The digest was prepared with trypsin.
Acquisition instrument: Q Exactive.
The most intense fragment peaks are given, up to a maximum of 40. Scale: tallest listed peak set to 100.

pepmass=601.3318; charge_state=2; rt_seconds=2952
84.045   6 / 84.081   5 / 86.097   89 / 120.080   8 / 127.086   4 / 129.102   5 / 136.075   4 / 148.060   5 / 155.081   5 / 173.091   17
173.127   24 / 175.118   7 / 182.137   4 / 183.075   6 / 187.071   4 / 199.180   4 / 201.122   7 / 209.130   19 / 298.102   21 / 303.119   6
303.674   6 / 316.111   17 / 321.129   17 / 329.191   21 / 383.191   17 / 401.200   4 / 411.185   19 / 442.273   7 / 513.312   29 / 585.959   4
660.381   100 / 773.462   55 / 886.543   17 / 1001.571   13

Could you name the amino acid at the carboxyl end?
R, that is, arginine.

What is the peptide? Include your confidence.
- EADLLFALGPR | 99%

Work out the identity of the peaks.
660.381 y(6); 86.097 imm(L/I); 773.462 y(7); 513.312 y(5); 298.102 b(3)-H2O; 329.191 y(3); 411.185 b(4)-H2O; 173.091 a(2); 316.111 b(3); 886.543 y(8); 1001.571 y(9); 120.080 imm(F); 175.118 y(1); 442.273 y(4); 183.075 b(2)-H2O; 84.045 imm(E-H2O); 155.081 int(GP); 187.071 int(AD); 127.086 int(GP-CO)